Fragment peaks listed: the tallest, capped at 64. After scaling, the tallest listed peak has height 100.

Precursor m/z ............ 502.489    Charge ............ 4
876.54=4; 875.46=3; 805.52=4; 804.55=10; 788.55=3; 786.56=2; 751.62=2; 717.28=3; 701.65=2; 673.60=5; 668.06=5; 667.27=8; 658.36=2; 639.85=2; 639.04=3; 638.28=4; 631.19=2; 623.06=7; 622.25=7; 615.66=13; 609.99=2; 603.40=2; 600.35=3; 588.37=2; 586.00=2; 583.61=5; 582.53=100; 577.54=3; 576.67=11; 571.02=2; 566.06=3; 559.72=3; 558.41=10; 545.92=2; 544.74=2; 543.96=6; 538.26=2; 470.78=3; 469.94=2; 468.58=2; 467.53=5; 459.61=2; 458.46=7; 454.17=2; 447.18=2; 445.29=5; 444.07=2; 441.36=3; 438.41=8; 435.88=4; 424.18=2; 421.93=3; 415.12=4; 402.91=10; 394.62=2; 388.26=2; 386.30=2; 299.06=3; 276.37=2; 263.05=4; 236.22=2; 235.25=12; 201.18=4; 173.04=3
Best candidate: YVDQERQNVSAEFHER - high, 99%
Modifications: none
Theoretical neutral mass: 2005.9242 Da
Matched intensity: 45%
Bond coverage: 6 of 15
Neutral mass: 2005.927 Da
Order not shown by the fragments: D3-V9, S10-A11, H14-R16
What each peak is: 235.25 a2; 263.05 b2; 438.41 y7(2+); 441.36 y3; 576.67 y14-H2O(3+) or y14-NH3(3+); 582.53 y14(3+); 588.37 y4; 615.66 y15(3+); 717.28 y5; 875.46 y7

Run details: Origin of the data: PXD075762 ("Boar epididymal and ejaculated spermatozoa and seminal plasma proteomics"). The sample comes from Sus scrofa domesticus. The protease used was trypsin. Instrument and fragmentation method: LTQ Orbitrap Velos, CID. MS2 resolution: low (0.5 m/z tolerance).